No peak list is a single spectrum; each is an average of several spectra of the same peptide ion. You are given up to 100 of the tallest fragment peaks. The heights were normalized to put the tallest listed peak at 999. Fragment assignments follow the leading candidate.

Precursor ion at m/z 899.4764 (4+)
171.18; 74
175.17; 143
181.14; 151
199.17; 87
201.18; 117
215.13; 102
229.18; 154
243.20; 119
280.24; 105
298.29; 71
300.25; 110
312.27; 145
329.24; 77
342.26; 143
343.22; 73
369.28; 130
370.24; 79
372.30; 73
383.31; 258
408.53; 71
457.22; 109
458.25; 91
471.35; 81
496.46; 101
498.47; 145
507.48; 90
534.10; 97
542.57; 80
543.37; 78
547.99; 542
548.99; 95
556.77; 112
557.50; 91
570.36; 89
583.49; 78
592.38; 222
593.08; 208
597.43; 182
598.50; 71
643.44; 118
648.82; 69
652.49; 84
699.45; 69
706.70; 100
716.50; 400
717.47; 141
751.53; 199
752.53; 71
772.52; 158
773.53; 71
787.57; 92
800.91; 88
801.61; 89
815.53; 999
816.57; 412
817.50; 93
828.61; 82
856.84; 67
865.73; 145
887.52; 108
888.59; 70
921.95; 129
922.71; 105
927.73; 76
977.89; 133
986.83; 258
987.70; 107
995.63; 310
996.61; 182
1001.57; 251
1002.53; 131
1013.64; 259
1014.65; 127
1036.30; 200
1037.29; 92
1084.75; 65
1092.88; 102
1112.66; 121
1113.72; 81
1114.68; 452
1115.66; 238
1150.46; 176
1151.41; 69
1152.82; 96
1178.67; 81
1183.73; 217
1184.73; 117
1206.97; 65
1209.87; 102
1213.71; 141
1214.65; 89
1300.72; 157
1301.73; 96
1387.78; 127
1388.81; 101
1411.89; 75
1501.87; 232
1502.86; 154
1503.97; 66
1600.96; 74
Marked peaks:
y1	175.17
y2	312.27
y3	383.31
b7++	408.53
y4	496.46
b9++	507.48
b10-H2O++	547.99
b5-NH3	570.36
b11++	592.38
y5	643.44
b12++	648.82
b6-NH3	699.45
b13++	706.70
b6	716.50
b6 13C	717.47
y13++	751.53
y6	772.52
y6 13C	773.53
a7	787.57
b7	815.53
b7 13C	816.57
y15++	865.73
y7	887.52
y7 13C	888.59
y25+++	927.73
y17++	986.83
b9-H2O	995.63
y8	1001.57
y8 13C	1002.53
b9	1013.64
b9 13C	1014.65
y18++	1036.30
a10	1084.75
y19++	1092.88
b10	1112.66
b10 13C	1113.72
y9	1114.68
y9 13C	1115.66
y20++	1150.46
b11	1183.73
b11 13C	1184.73
y21++	1206.97
y10	1213.71
y10 13C	1214.65
y11	1300.72
y11 13C	1301.73
y12	1387.78
y12 13C	1388.81
b13	1411.89
y13	1501.87
y13 13C	1502.86
y14	1600.96
First choice: RVM[Oxidation]IAEVPTVAIDLVEIEVNSSVLNDEFIAHR - confident
Monoisotopic mass: 3593.8763 Da | Intensity explained: 65% | Cleavages seen: 24 of 31

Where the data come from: The sample was taken from Zea mays. Frag. method: HCD. Fragments were measured at unit resolution, so match them within 0.5 m/z.